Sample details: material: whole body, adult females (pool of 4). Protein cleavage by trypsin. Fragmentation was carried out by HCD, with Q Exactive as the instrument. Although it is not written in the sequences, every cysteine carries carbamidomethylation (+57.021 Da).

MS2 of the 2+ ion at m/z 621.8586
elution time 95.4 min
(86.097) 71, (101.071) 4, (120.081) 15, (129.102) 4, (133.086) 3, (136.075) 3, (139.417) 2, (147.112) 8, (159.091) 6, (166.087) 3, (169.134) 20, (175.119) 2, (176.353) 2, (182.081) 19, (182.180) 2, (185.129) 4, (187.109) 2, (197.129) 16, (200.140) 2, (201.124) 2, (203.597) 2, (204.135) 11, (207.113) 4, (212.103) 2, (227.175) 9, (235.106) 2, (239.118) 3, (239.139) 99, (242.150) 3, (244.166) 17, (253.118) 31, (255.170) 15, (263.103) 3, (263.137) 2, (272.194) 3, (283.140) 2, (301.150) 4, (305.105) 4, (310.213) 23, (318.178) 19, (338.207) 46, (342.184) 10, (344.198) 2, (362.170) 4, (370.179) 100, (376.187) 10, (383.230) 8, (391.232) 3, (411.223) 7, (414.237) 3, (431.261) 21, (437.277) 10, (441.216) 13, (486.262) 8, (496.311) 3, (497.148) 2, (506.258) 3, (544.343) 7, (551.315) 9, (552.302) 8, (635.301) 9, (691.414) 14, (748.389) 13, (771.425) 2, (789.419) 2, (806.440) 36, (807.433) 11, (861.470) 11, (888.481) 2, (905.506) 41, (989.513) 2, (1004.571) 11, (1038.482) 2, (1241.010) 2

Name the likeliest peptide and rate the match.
{"[Formyl]-LPVVDFILNGK": "very likely"}

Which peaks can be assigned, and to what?
- 86.097: immonium L/I
- 120.081: immonium F
- 129.102: y1-18
- 147.112: y1
- 169.134: int. PV-28
- 187.109: y2-17
- 197.129: int. PV
- 204.135: y2
- 227.175: int. IL
- 235.106: int. DF-28
- 239.139: b2
- 263.103: int. DF
- 301.150: y3-17
- 310.213: a3
- 318.178: y3
- 338.207: b3
- 362.170: int. VDF
- 376.187: int. DFI
- 411.223: int. PVVD
- 414.237: y4-17
- 431.261: y4
- 437.277: b4
- 544.343: y5
- 551.315: y10(2+)
- 552.302: b5
- 691.414: y6
- 789.419: y7-17
- 806.440: y7
- 888.481: y8-17
- 905.506: y8
- 1004.571: y9

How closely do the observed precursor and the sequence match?
The calculated m/z comes out at 621.8583, for an error of +0.5 ppm.

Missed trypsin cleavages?
No site was missed.

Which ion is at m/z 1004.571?
That's y9 at m/z 1004.571, in other words the last 9 residues (VVDFILNGK), charge 1+.